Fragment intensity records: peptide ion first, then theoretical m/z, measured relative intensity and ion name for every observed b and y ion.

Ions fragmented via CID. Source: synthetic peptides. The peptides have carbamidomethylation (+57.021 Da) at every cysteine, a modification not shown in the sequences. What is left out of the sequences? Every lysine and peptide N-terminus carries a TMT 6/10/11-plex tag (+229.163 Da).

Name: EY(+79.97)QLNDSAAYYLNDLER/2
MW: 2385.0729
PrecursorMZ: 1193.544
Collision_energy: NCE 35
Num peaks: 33
359.2128 7 b1
417.2456 19 y3
532.2725 4 y4
602.2424 16 b2
646.3155 10 y5
657.8199 1 y11(2+)
715.3333 2 y12(2+)
730.3010 31 b3
759.3995 20 y6
772.3548 2 y13(2+)
828.8969 2 y14(2+)
843.3851 45 b4
892.9261 2 y15(2+)
922.4629 34 y7
957.4280 32 b5
1014.4410 2 y16(2+)
1072.4550 100 b6
1085.5262 41 y8
1156.5634 55 y9
1159.4871 11 b7
1227.6005 13 y10
1230.5242 10 b8
1301.5613 21 b9
1314.6324 81 y11
1429.6594 13 y12
1464.6245 27 b10
1543.7023 21 y13
1627.6879 9 b11
1656.7864 12 y14
1740.7720 7 b12
1784.8450 2 y15
1854.8148 4 b13
1969.8418 11 b14

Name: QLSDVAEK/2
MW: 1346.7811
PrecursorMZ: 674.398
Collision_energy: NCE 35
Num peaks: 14
358.2288 84 b1
376.2757 71 y1
395.7290 2 y5(2+)
439.2451 3 y6(2+)
471.3128 55 b2
505.3183 45 y2
558.3448 45 b3
576.3555 95 y3
772.4402 40 b5
790.4508 29 y5
843.4774 28 b6
877.4828 66 y6
972.5200 57 b7
990.5669 100 y7

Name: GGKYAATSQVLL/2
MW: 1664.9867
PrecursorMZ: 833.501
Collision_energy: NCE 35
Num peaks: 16
287.1917 2 b1
503.8079 9 b6(2+)
554.3318 5 b7(2+)
597.8478 6 b8(2+)
661.8977 53 y10(2+)
701.4710 2 b3
711.4113 100 b10(2+)
731.4298 4 y7
767.9533 63 b11(2+)
802.4669 5 y8
864.5344 1 b4
935.5715 2 b5
1006.6086 3 b6
1107.6562 2 b7
1194.6884 2 b8
1322.7468 2 b9

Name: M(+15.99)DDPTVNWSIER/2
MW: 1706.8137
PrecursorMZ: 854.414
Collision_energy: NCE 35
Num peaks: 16
377.2056 1 b1
492.2325 6 b2
504.2776 2 y4
607.2595 45 b3
608.8015 6 y10(2+)
690.3569 2 y5
804.3999 5 y6
805.3599 3 b5
903.4683 2 y7
904.4283 3 b6
1018.4713 2 b7
1101.5687 100 y9
1204.5505 1 b8
1216.5957 18 y10
1331.6227 3 y11
1533.7092 4 b11

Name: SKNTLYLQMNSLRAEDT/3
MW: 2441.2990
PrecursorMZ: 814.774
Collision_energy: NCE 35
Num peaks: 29
394.7552 6 b3(2+)
445.2790 26 b4(2+)
501.8210 58 b5(2+)
583.3527 74 b6(2+)
591.2733 13 y5
639.8947 81 b7(2+)
704.3574 100 y6
769.4443 71 b9(2+)
777.3851 3 y13(2+)
788.5031 16 b3
791.3893 16 y7
826.4658 13 b10(2+)
827.9089 3 y14(2+)
869.9818 16 b11(2+)
889.5507 3 b4
905.4323 26 y8
926.5238 6 b12(2+)
1002.6348 13 b5
1004.5743 13 b13(2+)
1036.4728 29 y9
1040.0929 6 b14(2+)
1063.5593 6 y16(2+)
1104.6141 13 b15(2+)
1162.1277 6 b16(2+)
1164.5314 19 y10
1165.6981 16 b6
1277.6155 13 y11
1278.7822 10 b7
1440.6787 6 y12